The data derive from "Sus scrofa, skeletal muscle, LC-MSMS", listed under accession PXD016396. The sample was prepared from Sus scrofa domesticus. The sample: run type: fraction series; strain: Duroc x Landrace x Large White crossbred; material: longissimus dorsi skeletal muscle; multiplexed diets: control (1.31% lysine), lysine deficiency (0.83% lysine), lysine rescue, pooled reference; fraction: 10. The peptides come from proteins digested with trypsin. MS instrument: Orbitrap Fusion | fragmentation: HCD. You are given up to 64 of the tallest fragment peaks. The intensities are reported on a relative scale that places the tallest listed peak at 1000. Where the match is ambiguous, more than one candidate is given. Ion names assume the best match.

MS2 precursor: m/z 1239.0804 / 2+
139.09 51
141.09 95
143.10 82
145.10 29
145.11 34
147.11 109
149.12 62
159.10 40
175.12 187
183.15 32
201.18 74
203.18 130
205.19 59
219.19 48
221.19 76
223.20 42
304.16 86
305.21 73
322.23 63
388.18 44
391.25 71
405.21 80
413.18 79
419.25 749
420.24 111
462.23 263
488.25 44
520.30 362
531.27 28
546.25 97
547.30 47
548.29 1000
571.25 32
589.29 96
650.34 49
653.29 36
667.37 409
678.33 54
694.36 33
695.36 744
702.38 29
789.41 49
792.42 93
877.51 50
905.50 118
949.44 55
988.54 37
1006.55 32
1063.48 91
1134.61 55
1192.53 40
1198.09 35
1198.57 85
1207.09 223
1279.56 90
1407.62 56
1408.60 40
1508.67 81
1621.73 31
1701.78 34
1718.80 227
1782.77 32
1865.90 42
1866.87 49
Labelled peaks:
175.12 y1
304.16 y2
405.21 y3
653.29 y5
1782.77 y15
419.25 b1
548.29 b2
695.36 b3
792.42 b4
905.50 b5
1006.55 b6
1134.61 b7
388.18 y3-NH3
589.29 y5-CH4SO
702.38 y6-CH4SO
949.44 y8-CH4SO
1063.48 y9-CH4SO
1279.56 y11-CH4SO
1621.73 y14-CH4SO
1718.80 y15-CH4SO
531.27 b2-NH3
678.33 b3-NH3
988.54 b6-H2O
391.25 a1
520.30 a2
667.37 a3
877.51 a5
Peptide: [iTRAQ8plex]-NEFPLTQSENC[Carbamidomethyl]SITM[Oxidation]TER
Conf.: firm
PTMs: an iTRAQ 8-plex tag on the N-terminus, carbamidomethylation on C11 and oxidation on M15
Elemental formula: C95[13C]7H165N28[15N]O38S2
Precursor mass error: -2.2 ppm
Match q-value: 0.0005
Protein match: Titin (A0A480SN35)
Position in protein: 2430-2447
Organism: Sus scrofa
Order taken from the database: S8-I13, T14-M15